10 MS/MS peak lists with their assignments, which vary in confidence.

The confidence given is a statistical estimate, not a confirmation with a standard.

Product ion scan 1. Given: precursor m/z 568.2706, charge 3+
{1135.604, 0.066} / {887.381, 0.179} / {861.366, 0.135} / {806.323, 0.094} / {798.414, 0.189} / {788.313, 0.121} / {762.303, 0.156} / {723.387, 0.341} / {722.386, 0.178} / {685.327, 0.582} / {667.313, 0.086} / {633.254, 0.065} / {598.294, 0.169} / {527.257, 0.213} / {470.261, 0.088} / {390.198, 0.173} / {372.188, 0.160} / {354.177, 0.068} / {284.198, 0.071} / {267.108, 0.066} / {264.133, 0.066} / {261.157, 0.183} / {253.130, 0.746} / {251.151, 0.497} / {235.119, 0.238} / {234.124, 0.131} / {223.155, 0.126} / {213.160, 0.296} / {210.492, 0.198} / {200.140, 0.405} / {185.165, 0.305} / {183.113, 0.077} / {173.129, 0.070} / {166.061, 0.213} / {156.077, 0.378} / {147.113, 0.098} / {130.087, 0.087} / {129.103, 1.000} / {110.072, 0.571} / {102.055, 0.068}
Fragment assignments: y1 at 147.113; y3 at 261.157; y4 at 390.198; y5 at 527.257; y5^2 at 264.133; y6 at 598.294; y7 at 685.327; y8 at 798.414; b2 at 251.151; b7 at 806.323; y1-18 at 129.103; y1-17 at 130.087; y4-18 at 372.188; y7-18 at 667.313; b7-18 at 788.313; b8-18 at 887.381; a2 at 223.155; internal VL-28 at 185.165; internal VL at 213.160; internal HE at 267.108; immonium E at 102.055; immonium H at 110.072
Possible sequences:
#1 LHTVSDEVLSAHEGGK with an aluminium ion in place of three protons (+23.958 Da) (unlocalised) (0.90)
Observed mass: 1701.790 Da

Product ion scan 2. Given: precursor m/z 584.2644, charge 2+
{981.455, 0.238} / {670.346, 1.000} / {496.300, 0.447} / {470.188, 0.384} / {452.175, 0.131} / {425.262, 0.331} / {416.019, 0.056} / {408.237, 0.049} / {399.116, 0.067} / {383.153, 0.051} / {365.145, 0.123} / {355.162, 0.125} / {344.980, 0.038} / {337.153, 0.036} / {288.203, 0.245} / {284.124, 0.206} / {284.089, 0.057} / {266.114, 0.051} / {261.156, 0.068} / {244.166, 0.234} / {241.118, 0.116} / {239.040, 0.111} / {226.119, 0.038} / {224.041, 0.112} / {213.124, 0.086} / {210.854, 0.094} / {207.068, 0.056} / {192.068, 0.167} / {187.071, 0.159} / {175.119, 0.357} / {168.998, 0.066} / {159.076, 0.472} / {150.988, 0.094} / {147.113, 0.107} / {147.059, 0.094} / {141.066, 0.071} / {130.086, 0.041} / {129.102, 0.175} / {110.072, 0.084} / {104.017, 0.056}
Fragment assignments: y1 at 175.119; y2 at 288.203; y3 at 425.262; y4 at 496.300; y5 at 670.346; y8 at 981.455; b2 at 187.071; b3 at 284.089; b4 at 399.116; y3-17 at 408.237; a2 at 159.076; internal C[+71.0371]AH at 383.153; immonium H at 110.072
Possible sequences:
#1 DAN[-17.0265]DVC[+71.0371]AHIR (0.40)
Observed mass: 1166.514 Da

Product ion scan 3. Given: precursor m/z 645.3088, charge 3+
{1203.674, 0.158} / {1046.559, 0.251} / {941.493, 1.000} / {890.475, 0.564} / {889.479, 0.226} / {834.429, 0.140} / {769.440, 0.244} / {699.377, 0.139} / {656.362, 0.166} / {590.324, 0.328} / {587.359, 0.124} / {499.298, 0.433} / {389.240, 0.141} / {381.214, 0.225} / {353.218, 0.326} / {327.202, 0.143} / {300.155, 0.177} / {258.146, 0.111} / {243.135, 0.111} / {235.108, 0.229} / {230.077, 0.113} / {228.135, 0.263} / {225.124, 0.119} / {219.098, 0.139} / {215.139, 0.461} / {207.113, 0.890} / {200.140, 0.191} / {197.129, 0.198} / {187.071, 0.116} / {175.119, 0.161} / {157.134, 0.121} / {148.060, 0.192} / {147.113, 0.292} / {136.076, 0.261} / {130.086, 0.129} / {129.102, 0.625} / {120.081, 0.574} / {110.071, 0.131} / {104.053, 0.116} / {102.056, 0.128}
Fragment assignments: y1 at 147.113; y3 at 389.240; y6 at 656.362; y7 at 769.440; y9 at 941.493; b2 at 235.108; y1-18 at 129.102; y1-17 at 130.086; y2-18 at 258.146; a2 at 207.113; internal LN(-nh3)GI at 381.214; immonium E at 102.056; immonium F at 120.081
Possible sequences:
#1 SFNDTTGNGVGDLN(-nh3)GIIEK (0.40)
Observed mass: 1932.905 Da

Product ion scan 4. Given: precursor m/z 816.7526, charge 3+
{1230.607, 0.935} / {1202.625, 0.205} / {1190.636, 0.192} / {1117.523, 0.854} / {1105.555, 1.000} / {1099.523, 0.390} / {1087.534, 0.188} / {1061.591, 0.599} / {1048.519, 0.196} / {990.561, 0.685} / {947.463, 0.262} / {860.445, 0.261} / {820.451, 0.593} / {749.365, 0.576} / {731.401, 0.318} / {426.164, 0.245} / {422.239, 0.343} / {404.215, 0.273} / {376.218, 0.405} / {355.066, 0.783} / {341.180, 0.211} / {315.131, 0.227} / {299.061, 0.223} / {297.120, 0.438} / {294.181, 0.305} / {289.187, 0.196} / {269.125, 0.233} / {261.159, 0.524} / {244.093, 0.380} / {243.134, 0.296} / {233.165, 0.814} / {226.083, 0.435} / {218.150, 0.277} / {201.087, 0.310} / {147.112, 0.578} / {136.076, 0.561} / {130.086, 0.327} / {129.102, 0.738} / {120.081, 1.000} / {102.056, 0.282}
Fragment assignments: y1 at 147.112; y2 at 218.150; y3 at 289.187; y4 at 376.218; y7 at 731.401; y8 at 860.445; y9 at 947.463; y10 at 1048.519; y11 at 1105.555; b7 at 749.365; b11 at 1117.523; b12 at 1230.607; y1-18 at 129.102; y1-17 at 130.086; y11-18 at 1087.534; b11-18 at 1099.523; a12 at 1202.625; internal EN-18 at 226.083; internal EN at 244.093; immonium E at 102.056; immonium F at 120.081
Possible sequences:
#1 KGDFMGILN(-nh3)GTIIGTSENQLSAAK (0.70)
Observed mass: 2447.236 Da

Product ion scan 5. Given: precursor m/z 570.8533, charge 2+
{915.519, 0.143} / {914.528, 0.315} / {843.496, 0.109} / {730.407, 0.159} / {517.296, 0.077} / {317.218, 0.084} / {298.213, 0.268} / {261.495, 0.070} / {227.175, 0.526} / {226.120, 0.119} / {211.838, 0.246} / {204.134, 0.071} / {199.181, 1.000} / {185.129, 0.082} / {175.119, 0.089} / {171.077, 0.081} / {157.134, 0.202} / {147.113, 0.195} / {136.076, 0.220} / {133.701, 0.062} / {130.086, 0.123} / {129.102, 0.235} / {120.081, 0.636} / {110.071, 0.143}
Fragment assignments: y1 at 147.113; y2 at 204.134; y3 at 317.218; y5 at 517.296; y8 at 730.407; y9 at 843.496; y10 at 914.528; b2 at 227.175; b3 at 298.213; y1-18 at 129.102; y1-17 at 130.086; a2 at 199.181; internal IA-28 at 157.134; internal IA at 185.129
Possible sequences:
#1 IIALGGVGE(me)IGK (0.85)
Mods: methylation on E9
Bonds covered: 7 of 11
Observed mass: 1139.692 Da
Residues the ladder does not order: G5-V7, G8-E9

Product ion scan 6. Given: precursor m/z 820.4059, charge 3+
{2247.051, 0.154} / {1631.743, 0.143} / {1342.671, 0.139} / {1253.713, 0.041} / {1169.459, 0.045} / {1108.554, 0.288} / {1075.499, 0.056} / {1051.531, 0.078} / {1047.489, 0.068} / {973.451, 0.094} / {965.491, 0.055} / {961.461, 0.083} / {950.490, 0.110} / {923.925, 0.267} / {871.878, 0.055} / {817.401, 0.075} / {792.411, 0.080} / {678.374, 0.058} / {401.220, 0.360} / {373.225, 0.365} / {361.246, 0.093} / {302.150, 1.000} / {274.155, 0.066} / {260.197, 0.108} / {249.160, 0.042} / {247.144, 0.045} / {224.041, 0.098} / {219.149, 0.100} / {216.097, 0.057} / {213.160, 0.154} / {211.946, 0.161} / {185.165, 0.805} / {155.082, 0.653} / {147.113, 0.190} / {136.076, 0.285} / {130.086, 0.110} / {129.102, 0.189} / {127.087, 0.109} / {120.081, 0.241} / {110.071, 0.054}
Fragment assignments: y1 at 147.113; y2 at 260.197; y3 at 361.246; y6 at 678.374; y8 at 792.411; y10 at 950.490; y11 at 1051.531; y12 at 1108.554; y14 at 1342.671; y19^2 at 923.925; y20^2 at 973.451; y22^2 at 1075.499; y23 at 2247.051; b2 at 213.160; y1-18 at 129.102; y1-17 at 130.086; y18-17^2 at 871.878; a2 at 185.165; internal PG-28 at 127.087; internal PG at 155.082; internal GTG at 216.097; internal FV-28 at 219.149; internal FV at 247.144; internal PGF at 302.150; internal PGFV at 401.220; immonium H at 110.071; immonium F at 120.081; immonium Y at 136.076
Possible sequences:
#1 VIPGFVSQ[+0.9840]GGC[+71.0371]PHGTGTGGPGYTIK (0.45)
Observed mass: 2458.196 Da

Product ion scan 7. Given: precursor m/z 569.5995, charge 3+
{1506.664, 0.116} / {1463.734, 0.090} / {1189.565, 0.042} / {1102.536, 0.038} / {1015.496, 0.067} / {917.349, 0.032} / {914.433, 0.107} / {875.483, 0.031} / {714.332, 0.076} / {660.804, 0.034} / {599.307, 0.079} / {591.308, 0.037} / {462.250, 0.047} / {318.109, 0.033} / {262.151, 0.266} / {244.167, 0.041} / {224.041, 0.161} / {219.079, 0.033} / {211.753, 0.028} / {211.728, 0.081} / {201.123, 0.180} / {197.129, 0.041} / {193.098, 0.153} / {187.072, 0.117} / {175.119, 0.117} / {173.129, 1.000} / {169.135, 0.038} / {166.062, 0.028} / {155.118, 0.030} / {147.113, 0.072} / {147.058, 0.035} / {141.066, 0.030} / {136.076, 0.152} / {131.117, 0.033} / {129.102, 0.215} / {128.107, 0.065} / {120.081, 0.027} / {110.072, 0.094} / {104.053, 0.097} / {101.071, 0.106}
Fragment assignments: y1 at 175.119; y3 at 462.250; y4 at 599.307; y5 at 714.332; y8 at 1015.496; y9 at 1102.536; y10 at 1189.565; y11^2 at 660.804; y13 at 1506.664; b2 at 201.123; a2 at 173.129; internal GE at 187.072; internal MS at 219.079; internal GEM at 318.109; immonium M at 104.053; immonium H at 110.072
Possible sequences:
#1 TVGEMSSTTVDHC[+71.0371]IR (0.90)
Observed mass: 1705.777 Da

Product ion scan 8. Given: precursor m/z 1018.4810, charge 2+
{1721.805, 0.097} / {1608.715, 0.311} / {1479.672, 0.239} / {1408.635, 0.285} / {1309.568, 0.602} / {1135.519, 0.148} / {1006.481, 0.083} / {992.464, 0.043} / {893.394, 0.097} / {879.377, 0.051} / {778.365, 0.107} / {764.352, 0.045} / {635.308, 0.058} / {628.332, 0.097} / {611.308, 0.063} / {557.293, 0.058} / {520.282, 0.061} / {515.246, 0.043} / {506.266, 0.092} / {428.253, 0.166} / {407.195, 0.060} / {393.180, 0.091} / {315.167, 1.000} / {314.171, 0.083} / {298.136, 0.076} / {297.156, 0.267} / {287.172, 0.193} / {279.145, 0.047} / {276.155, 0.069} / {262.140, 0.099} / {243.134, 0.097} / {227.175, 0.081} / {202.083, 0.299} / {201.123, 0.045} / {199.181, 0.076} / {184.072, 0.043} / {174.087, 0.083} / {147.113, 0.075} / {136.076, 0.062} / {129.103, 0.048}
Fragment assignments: y1 at 147.113; y2 at 262.140; y3 at 393.180; y4 at 506.266; y5 at 635.308; y6 at 764.352; y7 at 879.377; y8 at 992.464; y9 at 1135.519; y10 at 1309.568; y11 at 1408.635; y12 at 1479.672; y13 at 1608.715; y14 at 1721.805; b2 at 202.083; b3 at 315.167; b4 at 428.253; b5 at 557.293; b6 at 628.332; y1-18 at 129.103; b2-18 at 184.072; b3-18 at 297.156; b6-17 at 611.308; a2 at 174.087; a3 at 287.172; internal LI-28 at 199.181; internal SL at 201.123; internal LI at 227.175; internal IE at 243.134; internal IEA at 314.171
Possible sequences:
#1 NSLIEAVC[+71.0371]E[+14.0157]LDEELMDK (0.15)
#2 NSLIEAVC[+71.0371]ELDE[+14.0157]ELMDK (0.15)
#3 NSLIEAVC[+71.0371]ELD[+14.0157]EELMDK (0.05)
Observed mass: 2034.947 Da

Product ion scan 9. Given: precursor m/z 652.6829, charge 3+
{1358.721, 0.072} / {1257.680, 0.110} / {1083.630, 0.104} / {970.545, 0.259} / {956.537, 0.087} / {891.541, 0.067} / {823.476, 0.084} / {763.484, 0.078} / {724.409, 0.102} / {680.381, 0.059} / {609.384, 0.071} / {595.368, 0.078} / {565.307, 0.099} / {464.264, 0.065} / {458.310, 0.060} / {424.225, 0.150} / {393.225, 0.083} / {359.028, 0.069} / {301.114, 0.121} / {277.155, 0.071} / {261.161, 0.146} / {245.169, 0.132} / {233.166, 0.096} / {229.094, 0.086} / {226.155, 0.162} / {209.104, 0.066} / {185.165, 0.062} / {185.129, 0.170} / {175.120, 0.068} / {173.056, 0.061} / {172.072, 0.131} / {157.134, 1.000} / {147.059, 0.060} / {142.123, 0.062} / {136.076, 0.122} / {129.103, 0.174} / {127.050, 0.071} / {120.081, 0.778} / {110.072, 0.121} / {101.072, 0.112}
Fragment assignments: none
Possible sequences: no confident match
Observed mass: 1955.027 Da

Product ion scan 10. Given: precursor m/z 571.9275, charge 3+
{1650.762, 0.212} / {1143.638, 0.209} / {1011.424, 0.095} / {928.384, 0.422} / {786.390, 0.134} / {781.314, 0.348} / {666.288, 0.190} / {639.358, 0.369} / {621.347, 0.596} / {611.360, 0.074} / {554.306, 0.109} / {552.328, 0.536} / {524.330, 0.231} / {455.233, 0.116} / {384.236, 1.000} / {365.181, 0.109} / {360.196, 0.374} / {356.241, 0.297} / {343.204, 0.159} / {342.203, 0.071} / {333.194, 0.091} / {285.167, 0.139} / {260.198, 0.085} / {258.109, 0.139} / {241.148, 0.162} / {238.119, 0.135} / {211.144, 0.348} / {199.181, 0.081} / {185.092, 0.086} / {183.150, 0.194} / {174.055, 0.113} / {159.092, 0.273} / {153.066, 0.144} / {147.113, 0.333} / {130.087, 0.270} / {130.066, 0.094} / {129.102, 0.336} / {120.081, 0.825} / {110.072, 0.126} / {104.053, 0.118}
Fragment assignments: y1 at 147.113; y2 at 365.181; y4 at 666.288; y5 at 781.314; y6 at 928.384; b2 at 285.167; b3 at 384.236; b4^2 at 241.148; b5 at 552.328; b6 at 639.358; b7 at 786.390; y1-18 at 129.102; y1-17 at 130.087; y7-64 at 1011.424; b6-18 at 621.347; a3 at 356.241; a5 at 524.330; a6 at 611.360; immonium M at 104.053; immonium F at 120.081; immonium W at 159.092
Possible sequences:
#1 RQVPASM(ox)FDDWW(diox)K (0.50)
#2 RQVPASM(ox)FDDW(diox)WK (0.35)
Observed mass: 1712.761 Da

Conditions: Sampled organism(s): Bacillus subtilis subsp. subtilis str. 168. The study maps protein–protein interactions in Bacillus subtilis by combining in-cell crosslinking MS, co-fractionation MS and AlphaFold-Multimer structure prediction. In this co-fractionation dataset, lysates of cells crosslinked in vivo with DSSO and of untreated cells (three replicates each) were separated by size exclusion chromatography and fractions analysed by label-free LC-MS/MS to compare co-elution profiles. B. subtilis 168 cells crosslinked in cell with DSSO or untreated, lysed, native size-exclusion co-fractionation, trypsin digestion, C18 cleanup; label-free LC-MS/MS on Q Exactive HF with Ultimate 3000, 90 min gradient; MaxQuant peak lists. Proteins were digested with trypsin.